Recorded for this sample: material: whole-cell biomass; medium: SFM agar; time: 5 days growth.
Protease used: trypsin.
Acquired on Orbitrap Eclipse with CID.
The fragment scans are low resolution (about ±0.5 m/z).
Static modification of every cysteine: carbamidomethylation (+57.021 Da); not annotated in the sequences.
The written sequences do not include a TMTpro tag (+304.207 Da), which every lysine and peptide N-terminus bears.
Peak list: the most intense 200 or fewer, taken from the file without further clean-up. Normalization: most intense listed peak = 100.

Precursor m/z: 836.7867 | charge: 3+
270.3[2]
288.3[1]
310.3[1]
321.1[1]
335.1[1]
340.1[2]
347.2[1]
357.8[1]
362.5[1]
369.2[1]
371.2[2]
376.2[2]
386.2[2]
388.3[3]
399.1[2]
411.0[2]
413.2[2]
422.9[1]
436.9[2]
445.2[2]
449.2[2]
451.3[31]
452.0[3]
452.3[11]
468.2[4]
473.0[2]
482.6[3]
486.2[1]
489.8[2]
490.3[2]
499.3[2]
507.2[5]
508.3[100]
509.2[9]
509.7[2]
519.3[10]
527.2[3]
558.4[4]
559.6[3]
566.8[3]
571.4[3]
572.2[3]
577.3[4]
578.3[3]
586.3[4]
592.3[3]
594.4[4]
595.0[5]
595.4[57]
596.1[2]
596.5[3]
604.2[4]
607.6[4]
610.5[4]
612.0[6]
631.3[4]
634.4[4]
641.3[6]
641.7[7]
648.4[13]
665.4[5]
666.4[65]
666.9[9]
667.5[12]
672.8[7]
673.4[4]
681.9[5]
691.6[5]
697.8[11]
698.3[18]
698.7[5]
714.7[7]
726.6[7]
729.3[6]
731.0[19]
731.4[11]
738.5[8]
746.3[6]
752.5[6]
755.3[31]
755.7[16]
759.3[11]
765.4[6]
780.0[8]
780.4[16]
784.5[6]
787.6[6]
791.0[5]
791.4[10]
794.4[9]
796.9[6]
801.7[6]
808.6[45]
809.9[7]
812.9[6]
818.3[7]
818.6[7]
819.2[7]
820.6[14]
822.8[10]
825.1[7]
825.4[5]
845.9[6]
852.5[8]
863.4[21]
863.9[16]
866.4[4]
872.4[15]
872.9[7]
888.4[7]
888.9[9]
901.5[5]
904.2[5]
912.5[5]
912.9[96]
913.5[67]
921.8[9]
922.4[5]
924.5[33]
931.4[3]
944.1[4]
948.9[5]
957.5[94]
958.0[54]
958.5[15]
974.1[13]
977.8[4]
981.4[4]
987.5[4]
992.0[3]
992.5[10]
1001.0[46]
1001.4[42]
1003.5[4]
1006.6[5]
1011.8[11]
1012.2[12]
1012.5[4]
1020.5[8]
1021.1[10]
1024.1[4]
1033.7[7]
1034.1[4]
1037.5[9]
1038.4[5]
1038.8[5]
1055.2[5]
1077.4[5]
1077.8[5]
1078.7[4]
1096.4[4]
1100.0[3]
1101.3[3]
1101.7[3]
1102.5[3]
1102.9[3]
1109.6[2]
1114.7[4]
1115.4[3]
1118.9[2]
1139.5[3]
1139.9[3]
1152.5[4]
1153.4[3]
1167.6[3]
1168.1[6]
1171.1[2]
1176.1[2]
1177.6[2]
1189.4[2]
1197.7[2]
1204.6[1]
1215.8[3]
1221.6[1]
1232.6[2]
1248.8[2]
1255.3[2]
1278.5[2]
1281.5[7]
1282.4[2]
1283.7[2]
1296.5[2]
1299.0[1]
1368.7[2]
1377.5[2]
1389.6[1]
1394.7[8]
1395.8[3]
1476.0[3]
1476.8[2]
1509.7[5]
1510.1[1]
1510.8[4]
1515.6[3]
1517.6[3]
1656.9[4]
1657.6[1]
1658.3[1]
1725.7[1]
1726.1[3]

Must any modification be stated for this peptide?
No.

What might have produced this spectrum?
YGSNVVLDELDFSVASGK 0.99

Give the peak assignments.
y2 508.3
b14-H2O^2 912.9
b15^2 957.5
y4 666.4
y3 595.4
b16^2 1001.0
b6 924.5
y1 451.3
b11^2 755.3
b13-H2O^2 863.4
b13^2 872.4
y4-H2O 648.4
y17-H2O^2 1012.2
b10^2 697.8
b7^2 519.3
y17^2 1021.1
y16^2 or b16-H2O^2 992.5
b7 1037.5
b14^2 921.8
y2+i 509.2
b10 1394.7
y6 852.5
b7+i 1038.4
b5 825.4
b1 468.2
b12 1656.9
b10+i 1395.8
y2-H2O 490.3